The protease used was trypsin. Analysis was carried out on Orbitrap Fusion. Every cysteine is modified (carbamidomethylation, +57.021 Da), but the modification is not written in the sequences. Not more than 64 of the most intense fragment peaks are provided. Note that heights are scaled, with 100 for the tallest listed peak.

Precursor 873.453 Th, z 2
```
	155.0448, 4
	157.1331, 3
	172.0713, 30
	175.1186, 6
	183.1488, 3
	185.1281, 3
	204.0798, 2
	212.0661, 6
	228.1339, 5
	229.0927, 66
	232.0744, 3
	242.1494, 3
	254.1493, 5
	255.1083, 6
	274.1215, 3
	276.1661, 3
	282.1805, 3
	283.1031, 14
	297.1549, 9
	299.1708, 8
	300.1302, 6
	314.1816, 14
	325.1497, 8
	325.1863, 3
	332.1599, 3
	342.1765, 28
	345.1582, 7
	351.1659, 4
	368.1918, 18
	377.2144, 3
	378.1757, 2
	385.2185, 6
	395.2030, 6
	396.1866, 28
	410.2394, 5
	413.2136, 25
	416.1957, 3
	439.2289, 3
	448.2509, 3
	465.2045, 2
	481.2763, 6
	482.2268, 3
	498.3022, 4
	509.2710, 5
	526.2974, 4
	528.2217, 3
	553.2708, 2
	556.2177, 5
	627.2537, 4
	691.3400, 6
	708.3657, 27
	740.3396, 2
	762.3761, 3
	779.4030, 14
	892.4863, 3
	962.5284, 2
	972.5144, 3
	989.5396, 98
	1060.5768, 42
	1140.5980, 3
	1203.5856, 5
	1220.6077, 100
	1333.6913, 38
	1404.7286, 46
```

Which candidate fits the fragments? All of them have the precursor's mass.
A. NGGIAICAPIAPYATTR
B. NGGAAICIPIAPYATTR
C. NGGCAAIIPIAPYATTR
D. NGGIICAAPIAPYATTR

The peptide is NGGIAICAPIAPYATTR (A). Matched b and y ions by option: 17 for A, 11 for B, 10 for C and 13 for D.

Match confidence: 99%
Explained peaks:
175.1186,y1+
276.1661,y2+
377.2144,y3+
448.2509,y4+
708.3657,y6+
779.4030,y7+
892.4863,y8+
989.5396,y9+
1060.5768,y10+
1220.6077,y11+
1333.6913,y12+
1404.7286,y13+
172.0713,b2+
229.0927,b3+
342.1765,b4+
413.2136,b5+
526.2974,b6+
691.3400,y6-NH3+
762.3761,y7-NH3+
972.5144,y9-NH3+
1203.5856,y11-NH3+
155.0448,b2-NH3+
212.0661,b3-NH3+
325.1497,b4-NH3+
395.2030,b5-H2O+
396.1866,b5-NH3+
509.2710,b6-NH3+
740.3396,b8-NH3+
314.1816,a4+
385.2185,a5+
498.3022,a6+
157.1331,IA-CO internal
185.1281,IA internal
204.0798,CA-CO internal
228.1339,GGI internal
232.0744,CA internal
242.1494,GIA internal
274.1215,IC internal
282.1805,API internal
299.1708,GGIA internal
332.1599,APY internal
345.1582,AIC internal
416.1957,AICA internal